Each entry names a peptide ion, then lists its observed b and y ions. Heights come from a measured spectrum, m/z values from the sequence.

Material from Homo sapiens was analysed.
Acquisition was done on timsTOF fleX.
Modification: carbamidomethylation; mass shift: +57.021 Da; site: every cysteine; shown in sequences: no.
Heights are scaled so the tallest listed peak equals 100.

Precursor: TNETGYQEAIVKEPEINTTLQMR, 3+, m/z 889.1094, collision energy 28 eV
345.140 35 b3
434.218 39 y3
446.188 84 b4
666.335 95 y11++
667.833 86 b12++
730.382 68 y12++
779.917 69 y13++
901.944 74 b16++
1107.495 100 b10
1161.094 42 y20++
1202.620 32 y10
1206.564 52 b11
1225.615 67 y21++

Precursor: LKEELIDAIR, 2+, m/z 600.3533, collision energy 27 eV
242.186 36 b2
359.240 39 y3
371.229 17 b3
474.267 77 y4
500.271 67 b4
587.351 68 y5
613.356 54 b5
700.435 42 y6
726.440 36 b6
829.478 17 y7
841.467 35 b7
958.520 100 y8
1025.588 40 b9

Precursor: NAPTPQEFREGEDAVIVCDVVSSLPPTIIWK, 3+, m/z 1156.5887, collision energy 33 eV
757.461 52 y6
821.379 100 b15++
854.513 86 y7
1007.470 72 b18++
1114.518 69 b20++
1141.662 56 y10
1227.575 11 b11

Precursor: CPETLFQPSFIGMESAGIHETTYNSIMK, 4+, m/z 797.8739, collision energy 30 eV
278.153 8 y2
387.133 12 b3
488.181 8 b4
592.312 6 y5
601.265 46 b5
612.290 18 y10++
697.343 9 y12++
732.861 16 y13++
748.333 57 b6
755.376 27 y6
776.377 29 y14++
840.898 21 y15++
856.423 8 y7
876.392 67 b7
906.419 28 y16++
934.930 100 y17++
957.471 6 y8
991.471 41 y18++
1060.477 13 b9
1065.006 42 y19++
1086.514 12 y9
1108.522 10 y20++
1157.048 37 y21++
1207.545 27 b10
1223.573 12 y10

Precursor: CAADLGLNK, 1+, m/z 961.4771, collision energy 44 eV
418.139 85 b4
544.345 100 y5
588.245 65 b6
701.329 100 b7
730.409 28 y7
801.446 49 y8

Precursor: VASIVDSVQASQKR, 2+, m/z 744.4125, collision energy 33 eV
258.145 85 b3
470.297 100 b5
518.305 59 y4
589.342 59 y5
672.356 65 b7
717.400 75 y6
816.469 78 y7
899.483 38 b9
903.501 72 y8
970.520 10 b10
1018.528 95 y9
1117.596 49 y10

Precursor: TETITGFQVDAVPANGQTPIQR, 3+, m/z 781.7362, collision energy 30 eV
231.098 38 b2
513.314 59 y4
541.291 72 y10++
546.277 90 b5
614.362 71 y5
683.857 57 y13++
733.392 38 y14++
750.367 45 b7
797.421 63 y15++
799.442 23 y7
878.425 21 b8
913.485 42 y8
984.522 35 y9
1081.575 22 y10
1163.558 39 b11
1262.626 100 b12
1366.707 10 y13

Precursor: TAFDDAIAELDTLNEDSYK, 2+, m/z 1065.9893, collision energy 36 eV
435.187 27 b4
550.214 60 b5
621.251 79 b6
641.278 78 y5
734.336 100 b7
755.321 68 y6
805.373 55 b8
868.405 82 y7
934.415 79 b9
1084.479 60 y9
1162.526 58 b11
1197.563 27 y10
1376.658 79 b13
1397.643 68 y12
1510.727 12 y13

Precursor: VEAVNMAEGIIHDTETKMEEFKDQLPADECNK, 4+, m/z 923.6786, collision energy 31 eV
399.224 71 b4
550.229 37 y4
715.344 100 b7
797.364 59 y13++
833.346 59 y7
844.387 24 b8
901.408 86 b9
1041.977 67 y17++

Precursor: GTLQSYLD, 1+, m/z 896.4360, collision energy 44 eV
400.219 42 b4
410.192 78 y3
487.251 53 b5
625.283 93 y5
650.314 100 b6
738.367 22 y6
763.398 44 b7

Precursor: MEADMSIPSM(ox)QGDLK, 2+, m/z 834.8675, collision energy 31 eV
665.227 42 b6
778.311 78 b7
794.371 100 y7
875.364 28 b8
891.424 89 y8
1004.508 80 y9
1091.540 68 y10

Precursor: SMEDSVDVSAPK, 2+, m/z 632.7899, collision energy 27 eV
315.203 73 y3
348.122 38 b3
402.235 42 y4
463.149 28 b4
501.303 44 y5
550.181 21 b5
616.330 62 y6
649.250 45 b6
715.398 50 y7
764.277 30 b7
802.430 100 y8
863.345 43 b8
917.457 72 y9
1021.414 34 b10
1046.500 62 y10

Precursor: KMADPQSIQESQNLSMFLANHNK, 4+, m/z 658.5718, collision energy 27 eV
379.679 100 b7++
587.805 59 y10++
671.318 42 b6
708.856 76 y12++
752.372 89 y13++
758.350 44 b7
880.923 54 y15++
980.981 53 y17++
1117.533 19 b20++